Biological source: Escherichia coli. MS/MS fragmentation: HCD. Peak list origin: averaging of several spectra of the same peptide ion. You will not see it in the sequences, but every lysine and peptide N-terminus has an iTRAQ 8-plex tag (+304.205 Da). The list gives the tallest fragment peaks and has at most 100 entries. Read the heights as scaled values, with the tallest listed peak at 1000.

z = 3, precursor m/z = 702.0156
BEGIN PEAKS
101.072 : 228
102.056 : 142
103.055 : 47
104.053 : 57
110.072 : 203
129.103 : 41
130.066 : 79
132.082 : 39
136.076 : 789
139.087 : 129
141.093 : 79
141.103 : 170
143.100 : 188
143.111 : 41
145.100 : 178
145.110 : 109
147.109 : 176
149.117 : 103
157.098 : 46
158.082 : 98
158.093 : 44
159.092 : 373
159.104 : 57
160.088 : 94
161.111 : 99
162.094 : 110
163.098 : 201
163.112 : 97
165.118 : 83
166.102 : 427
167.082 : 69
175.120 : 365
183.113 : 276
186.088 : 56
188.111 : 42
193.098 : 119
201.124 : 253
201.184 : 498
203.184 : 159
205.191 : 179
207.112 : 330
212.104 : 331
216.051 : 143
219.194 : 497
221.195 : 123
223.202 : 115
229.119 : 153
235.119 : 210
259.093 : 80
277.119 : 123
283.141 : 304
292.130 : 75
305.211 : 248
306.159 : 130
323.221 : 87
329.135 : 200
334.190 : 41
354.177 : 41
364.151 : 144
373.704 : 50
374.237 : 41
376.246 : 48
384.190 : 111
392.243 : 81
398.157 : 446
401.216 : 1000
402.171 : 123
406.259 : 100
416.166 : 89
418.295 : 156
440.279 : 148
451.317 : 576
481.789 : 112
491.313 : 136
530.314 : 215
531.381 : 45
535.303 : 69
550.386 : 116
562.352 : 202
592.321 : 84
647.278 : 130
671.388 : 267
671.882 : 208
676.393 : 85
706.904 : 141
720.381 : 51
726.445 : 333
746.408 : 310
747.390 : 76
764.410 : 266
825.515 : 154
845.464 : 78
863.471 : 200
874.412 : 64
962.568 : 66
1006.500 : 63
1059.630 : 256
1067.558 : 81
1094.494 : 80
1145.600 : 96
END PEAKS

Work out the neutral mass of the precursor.
Evaluating 3 × (m/z − 1.00728) gives 2103.025 Da.

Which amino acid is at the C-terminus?
Arginine, written R.

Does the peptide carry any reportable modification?
No, none to report.

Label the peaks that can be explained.
175.120 y1, 401.216 y3, 647.278 y5, 874.412 y7, 1094.494 y9, 406.259 b1, 535.303 b2, 592.321 b3, 764.410 b5, 863.471 b6, 1067.558 b8, 158.093 y1-NH3, 384.190 y3-NH3, 746.408 b5-H2O, 845.464 b6-H2O, 101.072 immonium Q, 102.056 immonium E, 104.053 immonium M, 136.076 immonium Y, 305.211 whole tag

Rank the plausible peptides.
TEGATVFGYQVMDPER
Confidence in the match: 0.99